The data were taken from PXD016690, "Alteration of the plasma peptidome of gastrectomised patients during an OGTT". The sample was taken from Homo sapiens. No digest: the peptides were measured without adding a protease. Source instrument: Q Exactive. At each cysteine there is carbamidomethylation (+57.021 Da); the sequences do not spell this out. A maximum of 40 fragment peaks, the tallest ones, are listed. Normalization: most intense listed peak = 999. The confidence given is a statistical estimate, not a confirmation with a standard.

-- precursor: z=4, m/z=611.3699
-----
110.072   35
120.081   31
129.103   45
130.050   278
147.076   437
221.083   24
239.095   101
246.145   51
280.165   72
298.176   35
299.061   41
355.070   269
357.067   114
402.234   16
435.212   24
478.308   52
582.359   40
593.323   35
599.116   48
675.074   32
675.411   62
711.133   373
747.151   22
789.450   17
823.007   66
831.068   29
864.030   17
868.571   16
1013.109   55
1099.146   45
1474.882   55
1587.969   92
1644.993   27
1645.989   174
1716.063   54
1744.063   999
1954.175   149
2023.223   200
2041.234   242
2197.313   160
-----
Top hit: KPRLLLFSPSVVHLGVPLSVGVQ, 90%
Elemental formula: C115H192N30O28
Explained intensity: 68%
Measured neutral mass: 2441.450 Da
Annotated peaks:
110.072,H immonium
120.081,F immonium
130.050,y(1)-NH3+
147.076,y(1)+
246.145,y(2)+
280.165,internal-PLS-H2O
298.176,internal-PLS
402.234,y(4)+
478.308,b(8)++
823.007,b(15)++
864.030,b(16)-NH3++
868.571,b(7)+
1099.146,b(21)++
1474.882,b(13)+
1587.969,b(14)+
1644.993,b(15)+
1716.063,a(16)+
1744.063,b(16)+
1954.175,b(18)+
2023.223,b(19)-H2O+
2041.234,b(19)+
2197.313,b(21)+